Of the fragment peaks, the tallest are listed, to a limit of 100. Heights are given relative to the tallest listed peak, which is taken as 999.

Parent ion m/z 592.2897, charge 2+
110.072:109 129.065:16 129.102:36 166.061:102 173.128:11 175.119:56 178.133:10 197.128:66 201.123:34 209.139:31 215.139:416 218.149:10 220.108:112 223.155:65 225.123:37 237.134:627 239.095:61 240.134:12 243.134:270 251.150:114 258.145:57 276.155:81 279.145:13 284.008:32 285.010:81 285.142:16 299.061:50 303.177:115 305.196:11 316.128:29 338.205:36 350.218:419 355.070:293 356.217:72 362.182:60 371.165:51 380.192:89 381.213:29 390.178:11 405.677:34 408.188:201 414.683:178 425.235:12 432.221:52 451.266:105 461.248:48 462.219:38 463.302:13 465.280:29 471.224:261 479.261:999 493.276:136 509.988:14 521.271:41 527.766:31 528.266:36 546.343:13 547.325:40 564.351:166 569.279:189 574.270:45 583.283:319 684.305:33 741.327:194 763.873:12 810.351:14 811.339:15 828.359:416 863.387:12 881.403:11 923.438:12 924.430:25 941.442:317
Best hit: EILSGDHEQR
Confidence in the match: 0.99
Formula: C48H78N16O19
Precursor error: +1.6 ppm
Taxon: Homo sapiens
Order taken from the database: none
Matched peaks: Imm-H at 110.072, internal-LS-CO at 173.128, y_1 at 175.119, internal-LS at 201.123, a_2 at 215.139, b_2-H2O at 225.123, internal-LSG-H2O at 240.134, b_2 at 243.134, internal-LSG at 258.145, y_2 at 303.177, b_3-H2O at 338.205, b_3 at 356.217, y_6^2 at 371.165, y_7-H2O^2 at 405.677, y_7^2 at 414.683, b_4-H2O at 425.235, y_3 at 432.221, y_8-H2O^2 at 462.219, y_8^2 at 471.224, y_9^2 at 527.766, y_9^2 M+1 at 528.266, y_4 at 569.279, precursor-H2O^2 at 583.283, y_5 at 684.305, y_6 at 741.327, y_7-H2O at 810.351, y_7-NH3 at 811.339, y_7 at 828.359, b_8-H2O at 863.387, b_8 at 881.403, y_8-H2O at 923.438, y_8 at 941.442

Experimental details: The specimen is from Homo sapiens. The method of fragmentation was HCD.